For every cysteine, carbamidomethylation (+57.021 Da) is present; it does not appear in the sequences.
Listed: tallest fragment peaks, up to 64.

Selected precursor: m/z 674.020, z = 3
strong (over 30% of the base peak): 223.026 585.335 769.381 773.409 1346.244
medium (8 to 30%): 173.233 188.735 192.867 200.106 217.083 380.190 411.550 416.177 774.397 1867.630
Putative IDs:
1) SEQAKPQPPANVSTPAAQAK: 0.90
Modifications: none; Elemental formula: C86H142N26O30; Calculated mass: 2019.0385 Da; Intensity explained: 50%; Backbone bonds with an ion: 5 of 19; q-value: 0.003; Stretches of unproven order: S1-E2, Q3-A4, K5-Q7, P8-V12, S13-T14, P15-K20
Annotated peaks: 585.34 = y6 | 773.41 = y8 | 769.38 = b7 | 217.08 = b2 | 380.19 = internal-PPAN | 416.18 = b4

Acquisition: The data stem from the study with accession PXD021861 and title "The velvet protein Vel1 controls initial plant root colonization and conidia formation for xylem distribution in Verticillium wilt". This sample is of Verticillium dahliae JR2 origin. Recorded for this sample: strain: JR2; material: mycelium; medium: potato dextrose medium; time: 72 h growth; extract: GFP-Trap affinity pull-down. The digest was prepared with trypsin. Instrument used: Q Exactive HF. Multiply charged fragments may be listed at their singly charged m/z, since the data were charge-deconvoluted.